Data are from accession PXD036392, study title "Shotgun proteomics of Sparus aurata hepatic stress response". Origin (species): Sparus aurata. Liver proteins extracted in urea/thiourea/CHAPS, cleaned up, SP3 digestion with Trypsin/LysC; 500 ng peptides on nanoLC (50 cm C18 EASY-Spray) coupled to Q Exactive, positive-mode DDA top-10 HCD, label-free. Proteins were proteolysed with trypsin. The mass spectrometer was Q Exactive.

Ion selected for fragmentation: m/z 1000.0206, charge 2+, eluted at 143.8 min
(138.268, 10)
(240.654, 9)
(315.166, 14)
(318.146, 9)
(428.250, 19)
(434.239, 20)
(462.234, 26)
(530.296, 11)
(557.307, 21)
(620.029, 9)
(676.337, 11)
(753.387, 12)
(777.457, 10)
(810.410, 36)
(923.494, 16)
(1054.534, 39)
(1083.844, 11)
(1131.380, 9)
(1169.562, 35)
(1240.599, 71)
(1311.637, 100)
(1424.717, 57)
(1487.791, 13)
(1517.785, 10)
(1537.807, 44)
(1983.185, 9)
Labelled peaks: y7 753.387 | y8 +G 810.410 | y9 +L 923.494 | y10 +M 1054.534 | y11 +D 1169.562 | y12 +A 1240.599 | y13 +A 1311.637 | y14 +I 1424.717 | y15 +I 1537.807 | b5 462.234 | b6-H2O 557.307 | a5 434.239 | int(TGGV) 315.166
Match: FTGGVIIAADMLGSYGSLAR, probability 0.90
Modified residues: none
Molecular formula: C89H143N23O27S
Share of listed intensity explained: 78%
Bonds covered: 9 of 19